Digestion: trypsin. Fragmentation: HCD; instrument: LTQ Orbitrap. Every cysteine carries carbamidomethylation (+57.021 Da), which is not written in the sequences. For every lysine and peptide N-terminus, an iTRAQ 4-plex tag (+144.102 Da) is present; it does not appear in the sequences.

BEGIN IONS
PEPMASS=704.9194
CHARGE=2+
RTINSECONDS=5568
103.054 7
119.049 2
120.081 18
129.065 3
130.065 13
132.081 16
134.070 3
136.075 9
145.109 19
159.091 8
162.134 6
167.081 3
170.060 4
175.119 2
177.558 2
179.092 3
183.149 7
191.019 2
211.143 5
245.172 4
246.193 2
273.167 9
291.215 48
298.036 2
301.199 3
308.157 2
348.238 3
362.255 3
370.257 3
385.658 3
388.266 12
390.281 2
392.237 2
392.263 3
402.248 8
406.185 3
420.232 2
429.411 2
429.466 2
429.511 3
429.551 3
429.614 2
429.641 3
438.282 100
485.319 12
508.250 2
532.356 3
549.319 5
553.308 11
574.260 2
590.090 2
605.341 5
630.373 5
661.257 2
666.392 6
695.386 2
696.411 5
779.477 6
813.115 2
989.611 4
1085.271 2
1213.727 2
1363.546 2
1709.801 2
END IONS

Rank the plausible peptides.
  QFPILLDFK | 90%

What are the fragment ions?
438.282 [y2] | 291.215 [y1] | 145.109 [whole tag] | 120.081 [imm(F)] | 553.308 [y3] | 273.167 [b1] | 183.149 [internal-PI-CO] | 666.392 [y4] | 779.477 [y5] | 211.143 [internal-PI] | 696.411 [parent-NH3^2] | 630.373 [b4] | 245.172 [a1] | 989.611 [y7] | 420.232 [b2] | 392.237 [a2]

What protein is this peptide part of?
Heparin cofactor 2 (SERPIND1, P05546), residues 229 to 237.

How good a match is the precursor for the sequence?
The calculated m/z is 704.9258, so the error is -9.0 ppm.

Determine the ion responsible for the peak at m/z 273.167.
m/z 273.167 is identified as b1, representing the first residue (Q), charge 1+.